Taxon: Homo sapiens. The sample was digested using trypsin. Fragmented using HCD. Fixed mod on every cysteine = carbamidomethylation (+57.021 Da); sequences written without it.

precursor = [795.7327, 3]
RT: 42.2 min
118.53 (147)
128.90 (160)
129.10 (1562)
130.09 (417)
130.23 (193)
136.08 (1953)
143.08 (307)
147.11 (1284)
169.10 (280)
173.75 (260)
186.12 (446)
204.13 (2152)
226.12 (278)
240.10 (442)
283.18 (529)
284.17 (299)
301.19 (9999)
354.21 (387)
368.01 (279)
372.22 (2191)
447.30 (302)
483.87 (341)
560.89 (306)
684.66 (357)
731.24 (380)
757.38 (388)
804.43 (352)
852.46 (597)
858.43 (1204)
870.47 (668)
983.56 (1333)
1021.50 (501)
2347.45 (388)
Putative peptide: KPQTVAASSIYSMYTQ[Deamidated]QQAPGK
How sure: doubtful
Alternatives: KPQTVAASSIYSMYTQQQ[Deamidated]APGK - doubtful; KPQTVAASSIYSMYTQQ[Deamidated]QAPGK - doubtful
Protein: Apoptosis-stimulating of p53 protein 2 (TP53BP2, Q13625)
Organism: Homo sapiens
Fragment annotation (first sequence):
y1-18 129.10
y1-17 130.09
imm Y 136.08
internal AA 143.08
y1 147.11
b3-17(2+) 169.10
y2-18 186.12
y2 204.13
internal PQ 226.12
y3-18 283.18
y3 301.19
b3 354.21
y4 372.22
y7 757.38
b9-18 852.46
y8 858.43
b9 870.47
b10 983.56
y9 1021.50